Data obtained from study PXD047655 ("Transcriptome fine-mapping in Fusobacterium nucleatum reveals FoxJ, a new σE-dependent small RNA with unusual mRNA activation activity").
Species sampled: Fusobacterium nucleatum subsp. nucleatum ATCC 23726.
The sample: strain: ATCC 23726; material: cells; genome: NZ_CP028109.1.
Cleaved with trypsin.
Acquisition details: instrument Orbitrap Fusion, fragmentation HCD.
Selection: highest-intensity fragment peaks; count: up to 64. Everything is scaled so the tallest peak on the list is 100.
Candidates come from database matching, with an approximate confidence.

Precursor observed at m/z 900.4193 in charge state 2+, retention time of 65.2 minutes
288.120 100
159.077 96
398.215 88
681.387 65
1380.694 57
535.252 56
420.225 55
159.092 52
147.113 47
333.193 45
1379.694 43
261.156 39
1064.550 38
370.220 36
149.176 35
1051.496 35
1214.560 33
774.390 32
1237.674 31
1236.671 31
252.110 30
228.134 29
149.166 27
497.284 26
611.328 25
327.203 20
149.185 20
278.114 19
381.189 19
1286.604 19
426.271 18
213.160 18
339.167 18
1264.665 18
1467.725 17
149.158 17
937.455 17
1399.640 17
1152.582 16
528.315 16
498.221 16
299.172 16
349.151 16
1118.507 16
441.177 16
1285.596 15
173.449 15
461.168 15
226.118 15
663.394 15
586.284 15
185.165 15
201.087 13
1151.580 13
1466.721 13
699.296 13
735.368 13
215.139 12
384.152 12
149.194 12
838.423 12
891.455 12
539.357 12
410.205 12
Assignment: SAELNAYNYYNVHNK
Est. probability: 0.99
Theoretical neutral mass: 1798.8275 Da | Precursor mass error: -1.9 ppm | Protein's organism: Fusobacterium nucleatum | Observed mass: 1798.824 Da
Annotation:
147.113,y1
261.156,y2
398.215,y3
497.284,y4
611.328,y5
774.390,y6
937.455,y7
1051.496,y8
1214.560,y9
1285.596,y10
1399.640,y11
159.077,b2
288.120,b3
586.284,b6
381.189,y3-NH3
498.221,b5-NH3
299.172,int(LNA)
349.151,int(NAY)
441.177,int(YNY)
1286.604,y10 isotope